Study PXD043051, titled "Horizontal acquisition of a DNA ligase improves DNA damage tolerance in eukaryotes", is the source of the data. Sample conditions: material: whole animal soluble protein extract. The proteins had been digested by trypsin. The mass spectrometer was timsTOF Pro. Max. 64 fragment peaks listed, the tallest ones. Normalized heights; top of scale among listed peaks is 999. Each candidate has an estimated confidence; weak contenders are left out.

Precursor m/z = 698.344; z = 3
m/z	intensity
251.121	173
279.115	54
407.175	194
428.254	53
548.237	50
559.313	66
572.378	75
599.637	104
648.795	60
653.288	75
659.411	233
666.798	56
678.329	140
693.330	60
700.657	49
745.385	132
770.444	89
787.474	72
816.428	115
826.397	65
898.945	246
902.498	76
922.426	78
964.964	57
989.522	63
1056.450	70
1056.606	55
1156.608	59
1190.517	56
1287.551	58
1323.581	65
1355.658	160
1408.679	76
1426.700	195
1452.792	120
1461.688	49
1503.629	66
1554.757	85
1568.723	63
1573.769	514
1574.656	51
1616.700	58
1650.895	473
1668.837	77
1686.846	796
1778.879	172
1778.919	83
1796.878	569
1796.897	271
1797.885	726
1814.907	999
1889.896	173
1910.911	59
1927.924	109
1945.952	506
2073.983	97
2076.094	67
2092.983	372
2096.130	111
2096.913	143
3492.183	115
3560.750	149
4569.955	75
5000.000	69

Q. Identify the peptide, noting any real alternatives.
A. FMQLFAHNDSDQSALIQK
Confidence in the match: 99%

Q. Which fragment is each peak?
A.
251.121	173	a2+
279.115	54	b2+
407.175	194	b3+
428.254	53	n/a
548.237	50	n/a
559.313	66	n/a
572.378	75	y5+
599.637	104	n/a
648.795	60	n/a
653.288	75	n/a
659.411	233	y6+
666.798	56	n/a
678.329	140	y12++
693.330	60	n/a
700.657	49	n/a
745.385	132	n/a
770.444	89	y7-NH3+
787.474	72	y7+
816.428	115	n/a
826.397	65	n/a
898.945	246	y16-H2O++
902.498	76	y8+
922.426	78	n/a
964.964	57	b17-H2O++
989.522	63	y9+
1056.450	70	n/a
1056.606	55	n/a
1156.608	59	n/a
1190.517	56	n/a
1287.551	58	n/a
1323.581	65	n/a
1355.658	160	y12+
1408.679	76	y13-H2O+
1426.700	195	y13+
1452.792	120	n/a
1461.688	49	n/a
1503.629	66	b13-H2O+
1554.757	85	n/a
1568.723	63	n/a
1573.769	514	y14+
1574.656	51	b14-H2O+
1616.700	58	n/a
1650.895	473	n/a
1668.837	77	y15-H2O+
1686.846	796	y15+
1778.879	172	n/a
1778.919	83	n/a
1796.878	569	n/a
1796.897	271	y16-H2O+
1797.885	726	y16-NH3+
1814.907	999	y16+
1889.896	173	n/a
1910.911	59	n/a
1927.924	109	y17-H2O+
1945.952	506	y17+
2073.983	97	n/a
2076.094	67	n/a
2092.983	372	n/a
2096.130	111	n/a
2096.913	143	n/a
3492.183	115	n/a
3560.750	149	n/a
4569.955	75	n/a
5000.000	69	n/a

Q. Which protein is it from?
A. Importin N-terminal domain-containing protein (EDS130_LOCUS15384, A0A814HJE5, Adineta ricciae), residues 207 to 224; the same sequence is also encoded elsewhere (other genes: 7).

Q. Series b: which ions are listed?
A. b2 and b3.

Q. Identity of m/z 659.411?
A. m/z 659.411: y6+, the last 6 residues (SALIQK), charge 1+.